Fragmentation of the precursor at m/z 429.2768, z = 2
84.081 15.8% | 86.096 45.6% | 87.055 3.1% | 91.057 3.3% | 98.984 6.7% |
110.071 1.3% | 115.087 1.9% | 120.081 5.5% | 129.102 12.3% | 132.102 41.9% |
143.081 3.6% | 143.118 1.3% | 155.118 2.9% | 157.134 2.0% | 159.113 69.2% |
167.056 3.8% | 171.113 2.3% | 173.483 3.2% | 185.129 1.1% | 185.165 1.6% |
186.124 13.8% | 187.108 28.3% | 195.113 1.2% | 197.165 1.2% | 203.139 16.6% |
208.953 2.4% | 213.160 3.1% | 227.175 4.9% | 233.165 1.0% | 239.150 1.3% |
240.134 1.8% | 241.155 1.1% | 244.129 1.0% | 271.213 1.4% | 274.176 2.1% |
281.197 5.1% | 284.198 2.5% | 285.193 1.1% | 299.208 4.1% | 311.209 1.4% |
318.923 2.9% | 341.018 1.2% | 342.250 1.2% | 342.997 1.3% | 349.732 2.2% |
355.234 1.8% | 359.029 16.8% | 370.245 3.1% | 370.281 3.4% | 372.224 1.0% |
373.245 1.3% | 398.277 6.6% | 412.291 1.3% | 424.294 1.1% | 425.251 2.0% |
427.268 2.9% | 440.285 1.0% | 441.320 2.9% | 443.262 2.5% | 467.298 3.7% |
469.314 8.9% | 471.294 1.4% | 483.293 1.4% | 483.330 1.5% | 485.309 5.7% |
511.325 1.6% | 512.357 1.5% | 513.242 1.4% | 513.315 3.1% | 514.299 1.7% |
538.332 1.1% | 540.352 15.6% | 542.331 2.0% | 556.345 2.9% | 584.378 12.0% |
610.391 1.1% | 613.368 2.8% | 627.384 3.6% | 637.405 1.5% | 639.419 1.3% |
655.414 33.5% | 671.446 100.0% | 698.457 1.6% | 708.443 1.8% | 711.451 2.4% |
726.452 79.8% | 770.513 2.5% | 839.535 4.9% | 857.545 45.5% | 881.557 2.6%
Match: SVGKIVAAL (99%)
Molecular formula: C39H72N10O11
Theoretical neutral mass: 856.5382 Da
Mass error: +1.0 ppm
Intensity explained: 76%
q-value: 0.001
Precursor neutral mass: 856.539 Da
Labelled peaks: 84.08 [Imm-K-NH3], 86.10 [Imm-L/I], 115.09 [internal AA-CO], 132.10 [y(1)], 143.08 [internal AA], 143.12 [internal VA-CO], 159.11 [a(2)], 171.11 [internal VA], 185.13 [y(2)-H2O], 185.17 [internal IV-CO], 186.12 [internal GK], 187.11 [b(2)], 203.14 [y(2)], 213.16 [internal IV], 244.13 [b(3)], 274.18 [y(3)], 284.20 [internal IVA], 285.19 [internal VGK], 299.21 [internal GKI], 355.23 [y(4)-H2O], 372.22 [b(4)], 373.25 [y(4)], 398.28 [internal VGKI], 412.29 [internal KIVA], 467.30 [b(5)-H2O], 485.31 [b(5)], 584.38 [b(6)], 637.41 [b(7)-H2O], 655.41 [b(7)], 671.45 [y(7)], 698.46 [a(8)], 708.44 [b(8)-H2O], 726.45 [b(8)], 770.51 [y(8)], 857.55 [p]

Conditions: Taxon: Homo sapiens. Sample conditions: run type: fraction series; strain: SK-N-MC expressing HLA-A*02:01; material: cells; health: Ewing sarcoma; treatment: untreated; extract: HLA class I peptides (bb7.2 immunoprecipitation); fraction: 2. The peptides were measured without protease digestion. Mass spectrometer: Orbitrap Fusion.